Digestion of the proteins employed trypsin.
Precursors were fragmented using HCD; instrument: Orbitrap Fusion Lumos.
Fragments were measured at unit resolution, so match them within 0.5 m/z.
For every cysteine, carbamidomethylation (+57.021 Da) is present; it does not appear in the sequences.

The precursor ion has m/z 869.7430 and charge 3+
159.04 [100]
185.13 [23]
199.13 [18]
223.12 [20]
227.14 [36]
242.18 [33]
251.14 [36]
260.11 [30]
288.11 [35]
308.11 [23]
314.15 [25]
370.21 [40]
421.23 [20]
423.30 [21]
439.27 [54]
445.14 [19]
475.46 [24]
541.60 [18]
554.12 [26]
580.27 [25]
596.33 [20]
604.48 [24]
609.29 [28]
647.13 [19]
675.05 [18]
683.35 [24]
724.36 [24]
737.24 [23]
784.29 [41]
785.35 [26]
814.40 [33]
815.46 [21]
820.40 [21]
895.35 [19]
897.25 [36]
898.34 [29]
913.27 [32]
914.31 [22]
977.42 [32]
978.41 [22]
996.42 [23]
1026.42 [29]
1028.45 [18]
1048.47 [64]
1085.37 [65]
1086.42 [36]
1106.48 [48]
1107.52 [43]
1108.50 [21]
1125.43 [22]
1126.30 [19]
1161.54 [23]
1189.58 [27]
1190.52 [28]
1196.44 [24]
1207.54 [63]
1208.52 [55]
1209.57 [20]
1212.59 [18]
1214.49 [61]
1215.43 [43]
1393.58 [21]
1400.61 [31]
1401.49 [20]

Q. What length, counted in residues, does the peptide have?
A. Peptide length = 22 residues.

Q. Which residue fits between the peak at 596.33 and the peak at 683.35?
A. Spacing 87.02 -> serine (S), residue mass 87.03.

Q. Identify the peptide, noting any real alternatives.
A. KLKPESMYETWEDDMDGIHIVA - almost certain, 99%

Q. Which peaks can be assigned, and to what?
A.
439.27,y4
609.29,y6 +GI
724.36,y7 +D
1085.37,y10 +DDM
1214.49,y11 +E
1400.61,y12 +W
897.25,y15++ +YET
242.18,b2 +KL
370.21,b3 +K
596.33,b5 +PE
683.35,b6 +S
814.40,b7 +M
977.42,b8 +Y
1106.48,b9 +E
1207.54,b10 +T
604.48,b10++
1393.58,b11 +W
1028.45,b17++
421.23,y4-H2O
1196.44,y11-H2O
1189.58,b10-H2O
1190.52,b10-NH3
159.04,imm. W
815.46,b7 isotope
978.41,b8 isotope
1086.42,y10 isotope
1208.52,b10 isotope
1215.43,y11 isotope
1401.49,y12 isotope

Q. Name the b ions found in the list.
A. b2, b3, b5, b6, b7, b8, b9, b10, b11 and b17.

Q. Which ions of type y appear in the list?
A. y4, y6, y7, y10, y11, y12 and y15.

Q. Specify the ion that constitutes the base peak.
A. That peak, m/z 159.04, is imm. W: the immonium ion of tryptophan.

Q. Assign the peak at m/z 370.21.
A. The identity of the m/z 370.21 peak is b3: the first 3 residues (KLK), charge 1+.